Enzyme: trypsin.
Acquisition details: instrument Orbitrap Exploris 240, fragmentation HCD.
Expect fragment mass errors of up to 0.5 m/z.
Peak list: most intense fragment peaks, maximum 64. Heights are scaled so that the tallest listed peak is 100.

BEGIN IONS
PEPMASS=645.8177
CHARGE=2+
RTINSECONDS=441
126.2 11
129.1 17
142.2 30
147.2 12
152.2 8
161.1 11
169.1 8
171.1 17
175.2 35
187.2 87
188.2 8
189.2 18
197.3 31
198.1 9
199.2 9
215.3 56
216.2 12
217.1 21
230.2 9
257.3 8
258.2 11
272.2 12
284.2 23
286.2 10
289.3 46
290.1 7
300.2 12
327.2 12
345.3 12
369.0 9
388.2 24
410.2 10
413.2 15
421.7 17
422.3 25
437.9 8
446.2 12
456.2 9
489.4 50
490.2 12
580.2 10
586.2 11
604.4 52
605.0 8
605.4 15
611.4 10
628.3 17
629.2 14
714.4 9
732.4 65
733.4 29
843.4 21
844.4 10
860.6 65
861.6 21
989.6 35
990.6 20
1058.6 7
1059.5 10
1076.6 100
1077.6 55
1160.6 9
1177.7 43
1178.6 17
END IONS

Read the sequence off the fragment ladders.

The precursor's neutral mass is 1289.621 Da, given m/z 645.8177 and charge 2+.

From a start of water plus a proton (19.018), the y ions read from the C-terminal end:
y1 175.2: +156.2 = R
y2 289.3: +114.1 = N
y3 388.2: +98.9 = V
y4 489.4: +101.2 = T
y5 604.4: +115.0 = D
y6 732.4: +128.0 = K/Q
y7 860.6: +128.2 = K/Q
y8 989.6: +129.0 = E
y9 1076.6: +87.0 = S
y10 1177.7: +101.1 = T
Beyond the last y ion, up to the whole peptide (MH+): 112.9 = L/I

The spectrum is assigned to ITSEQQDTVNR, calculated mass 1289.621 Da. The mass differences alone cannot distinguish L from I or K from Q.

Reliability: confident, 99%
Peaks accounted for:
ion	m/z
y1	175.2
a2	187.2
b2-H2O	197.3
b2	215.3
b3-H2O	284.2
y2	289.3
y3	388.2
b4-H2O	413.2
y4	489.4
y4 13C	490.2
y5	604.4
y6	732.4
y6 13C	733.4
y7-NH3	843.4
y7-NH3 13C	844.4
y7	860.6
y7 13C	861.6
y8	989.6
y8 13C	990.6
y9-H2O	1058.6
y9	1076.6
y9 13C	1077.6
y10-NH3	1160.6
y10	1177.7
y10 13C	1178.6